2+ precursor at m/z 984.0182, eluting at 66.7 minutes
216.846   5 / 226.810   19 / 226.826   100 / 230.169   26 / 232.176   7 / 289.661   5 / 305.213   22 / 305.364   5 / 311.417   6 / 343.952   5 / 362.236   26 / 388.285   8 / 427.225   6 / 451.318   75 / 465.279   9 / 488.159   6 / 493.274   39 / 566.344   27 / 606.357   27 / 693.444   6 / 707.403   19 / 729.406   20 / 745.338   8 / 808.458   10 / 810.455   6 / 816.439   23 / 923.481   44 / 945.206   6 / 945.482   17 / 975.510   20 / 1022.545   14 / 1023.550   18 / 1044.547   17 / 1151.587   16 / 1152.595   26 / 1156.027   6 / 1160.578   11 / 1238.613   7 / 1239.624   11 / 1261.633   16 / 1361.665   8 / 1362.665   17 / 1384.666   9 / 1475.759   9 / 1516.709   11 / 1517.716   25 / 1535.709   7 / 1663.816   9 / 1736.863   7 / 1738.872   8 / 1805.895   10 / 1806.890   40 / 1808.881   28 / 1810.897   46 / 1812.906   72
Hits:
* [TMTpro]-GMLTTDVESYDK[TMTpro] - 0.99
Mods: a TMTpro tag on the N-terminus and a TMTpro tag on K12 | Calculated mass: 1966.0214 Da | Precursor error: +0.2 ppm | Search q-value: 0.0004
Peak labels:
451.318 y1
566.344 y2
729.406 y3
816.439 y4
945.482 y5
1044.547 y6
1361.665 y9
362.236 b1
493.274 b2
606.357 b3
707.403 b4
808.458 b5
923.481 b6
1022.545 b7
1151.587 b8
1238.613 b9
1516.709 b11
465.279 a2
305.213 whole tag
1239.624 b9 M+1

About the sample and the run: The proteins had been digested by trypsin. Acquisition instrument: Orbitrap Fusion Lumos.